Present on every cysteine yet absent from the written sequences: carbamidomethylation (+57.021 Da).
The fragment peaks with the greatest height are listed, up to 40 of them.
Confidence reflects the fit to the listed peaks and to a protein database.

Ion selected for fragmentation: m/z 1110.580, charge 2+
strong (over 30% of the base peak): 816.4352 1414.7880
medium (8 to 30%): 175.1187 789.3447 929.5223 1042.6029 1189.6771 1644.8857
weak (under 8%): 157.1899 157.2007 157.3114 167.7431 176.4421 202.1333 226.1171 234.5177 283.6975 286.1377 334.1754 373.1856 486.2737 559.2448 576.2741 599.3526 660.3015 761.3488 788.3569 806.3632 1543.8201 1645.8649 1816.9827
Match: LGYAGNTEPQFIIPSCIAIR, probable
Formula: C100H158N26O29S; Bonds covered: 9 of 19; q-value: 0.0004; Protein match: Actin-related protein 3B (Actr3b, Q641P0); Taxon: Mus musculus; Measured neutral mass: 2219.145 Da; Residues whose order the peaks leave open: L1-Y3, A4-N6, P9-Q10, P14-I19
Ions assigned: 1414.7880 y12 | 816.4352 y7 | 929.5223 y8 | 1644.8857 y14 | 1042.6029 y9 | 789.3447 b8-NH3 | 175.1187 y1 | 1189.6771 y10 | 788.3569 b8-H2O | 334.1754 b3 | 486.2737 int PQFI | 1543.8201 y13 | 806.3632 b8 | 559.2448 b6-NH3 | 373.1856 int PQF | 599.3526 int PQFII | 576.2741 b6 | 226.1171 int PQ | 660.3015 b7-NH3

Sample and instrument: Species: Mus musculus. The sample: material: whole brain lysate immunoprecipitate; treatment: anti-Gαo IP, GTPγS; dose: 100 µM nucleotide; extract: gel plug in-gel tryptic digest. Enzymatic digestion was performed using trypsin. The instrument was Q Exactive Plus, and the fragmentation method was HCD.